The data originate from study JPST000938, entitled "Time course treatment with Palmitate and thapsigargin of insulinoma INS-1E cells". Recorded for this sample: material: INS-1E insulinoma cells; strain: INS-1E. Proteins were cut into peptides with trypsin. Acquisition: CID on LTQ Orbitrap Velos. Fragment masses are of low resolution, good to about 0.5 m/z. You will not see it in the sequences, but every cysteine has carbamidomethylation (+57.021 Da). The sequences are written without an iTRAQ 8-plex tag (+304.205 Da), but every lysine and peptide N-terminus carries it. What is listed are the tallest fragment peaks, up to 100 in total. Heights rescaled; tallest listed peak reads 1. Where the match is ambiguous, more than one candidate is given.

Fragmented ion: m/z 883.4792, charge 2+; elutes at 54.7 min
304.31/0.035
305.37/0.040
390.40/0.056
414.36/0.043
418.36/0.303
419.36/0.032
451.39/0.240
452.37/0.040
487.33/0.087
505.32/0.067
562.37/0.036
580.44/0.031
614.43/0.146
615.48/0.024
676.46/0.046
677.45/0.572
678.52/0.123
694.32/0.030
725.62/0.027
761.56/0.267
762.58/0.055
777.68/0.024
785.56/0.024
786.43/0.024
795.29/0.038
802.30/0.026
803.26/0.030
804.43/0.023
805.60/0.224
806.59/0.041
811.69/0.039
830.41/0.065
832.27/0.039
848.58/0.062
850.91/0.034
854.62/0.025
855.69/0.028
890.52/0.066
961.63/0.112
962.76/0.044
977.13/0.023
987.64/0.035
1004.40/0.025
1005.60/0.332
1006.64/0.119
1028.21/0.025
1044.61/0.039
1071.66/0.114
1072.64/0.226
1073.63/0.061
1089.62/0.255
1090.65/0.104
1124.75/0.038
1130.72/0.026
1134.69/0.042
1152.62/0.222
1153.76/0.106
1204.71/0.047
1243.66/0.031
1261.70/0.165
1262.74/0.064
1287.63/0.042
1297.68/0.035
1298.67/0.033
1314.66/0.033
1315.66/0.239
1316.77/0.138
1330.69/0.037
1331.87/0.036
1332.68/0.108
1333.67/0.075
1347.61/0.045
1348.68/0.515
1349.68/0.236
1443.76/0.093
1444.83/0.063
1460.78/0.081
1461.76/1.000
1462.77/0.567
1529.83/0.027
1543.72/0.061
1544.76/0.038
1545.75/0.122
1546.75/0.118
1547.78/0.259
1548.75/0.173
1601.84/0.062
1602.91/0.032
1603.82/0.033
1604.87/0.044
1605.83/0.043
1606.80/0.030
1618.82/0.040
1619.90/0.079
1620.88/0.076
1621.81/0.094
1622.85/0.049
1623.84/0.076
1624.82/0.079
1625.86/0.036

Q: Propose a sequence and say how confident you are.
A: LSGDQAEFYK
Confidence: 0.99

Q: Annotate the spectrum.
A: 390.40 -> a1; 418.36 -> b1; 419.36 -> b1 iso1; 451.39 -> y1; 452.37 -> y1 iso1; 487.33 -> b2-H2O; 505.32 -> b2; 562.37 -> b3; 614.43 -> y2; 615.48 -> y2 iso1; 677.45 -> b4; 678.52 -> b4 iso1; 761.56 -> y3; 762.58 -> y3 iso1; 805.60 -> b5; 806.59 -> b5 iso1; 848.58 -> a6; 890.52 -> y4; 961.63 -> y5; 962.76 -> y5 iso1; 987.64 -> b7-H2O; 1005.60 -> b7; 1006.64 -> b7 iso1; 1071.66 -> y6-H2O; 1072.64 -> y6-NH3; 1073.63 -> y6-NH3 iso1; 1089.62 -> y6; 1090.65 -> y6 iso1; 1134.69 -> b8-H2O; 1152.62 -> b8; 1153.76 -> b8 iso1; 1204.71 -> y7; 1243.66 -> y8-H2O; 1261.70 -> y8; 1262.74 -> y8 iso1; 1297.68 -> b9-H2O; 1315.66 -> b9; 1316.77 -> b9 iso1; 1330.69 -> y9-H2O; 1331.87 -> y9-H2O iso1; 1348.68 -> y9; 1349.68 -> y9 iso1

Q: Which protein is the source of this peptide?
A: OXA1L, mitochondrial inner membrane protein (Oxa1l, D3ZRH1, Rattus norvegicus), residues 249 to 258 (other genes whose proteins hold it: 1).

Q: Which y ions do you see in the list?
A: y1, y2, y3, y4, y5, y6, y7, y8 and y9.

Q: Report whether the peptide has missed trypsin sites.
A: Missed cleavages: none.

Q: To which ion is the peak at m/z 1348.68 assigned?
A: mz=1348.68; ion=y9; description=the last 9 residues (SGDQAEFYK), charge 1+